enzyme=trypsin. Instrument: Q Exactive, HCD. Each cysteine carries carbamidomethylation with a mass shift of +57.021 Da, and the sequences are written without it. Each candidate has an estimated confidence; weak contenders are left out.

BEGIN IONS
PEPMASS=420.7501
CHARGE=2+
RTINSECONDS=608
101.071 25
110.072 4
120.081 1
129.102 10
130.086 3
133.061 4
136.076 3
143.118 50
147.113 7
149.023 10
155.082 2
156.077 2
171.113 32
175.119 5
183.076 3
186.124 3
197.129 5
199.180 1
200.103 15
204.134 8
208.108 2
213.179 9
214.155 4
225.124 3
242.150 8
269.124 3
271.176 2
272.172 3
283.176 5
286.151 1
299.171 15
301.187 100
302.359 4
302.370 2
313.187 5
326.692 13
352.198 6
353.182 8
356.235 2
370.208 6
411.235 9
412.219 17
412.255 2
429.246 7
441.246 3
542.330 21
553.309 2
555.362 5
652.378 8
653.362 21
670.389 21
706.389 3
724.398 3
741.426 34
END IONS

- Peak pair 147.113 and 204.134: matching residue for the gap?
  The gap amounts to 57.021; the matching residue is glycine (G) at residue mass 57.021.

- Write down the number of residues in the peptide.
  Number of residues: 8.

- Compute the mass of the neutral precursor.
  The value is 839.486 Da, the product of (m/z − 1.00728) and 2.

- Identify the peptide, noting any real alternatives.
  VAQIQPGK [99%]

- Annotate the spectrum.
  y(1) 147.113
y(2) 204.134
y(3) 301.187
y(4) 429.246
y(5) 542.330
y(6) 670.389
y(7) 741.426
b(2) 171.113
b(3) 299.171
b(4) 412.255
y(1)-H2O 129.102
y(1)-NH3 130.086
y(2)-H2O 186.124
y(3)-H2O 283.176
y(4)-H2O 411.235
y(4)-NH3 412.219
y(6)-NH3 653.362
y(7)-NH3 724.398
a(2) 143.118
a(3) 271.176
internal PG 155.082
internal AQ 200.103
internal QI-CO 214.155
internal QI 242.150
internal AQI 313.187
internal QIQ 370.208
internal AQIQ 441.246
imm Q 101.071

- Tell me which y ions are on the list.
  y1, y2, y3, y4, y5, y6 and y7.

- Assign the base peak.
  The ion at m/z 301.187 is y(3), corresponding to the last 3 residues (PGK), charge 1+.

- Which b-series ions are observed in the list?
  b2, b3 and b4.

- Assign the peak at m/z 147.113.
  mz=147.113; ion=y(1); description=the last residue (K), charge 1+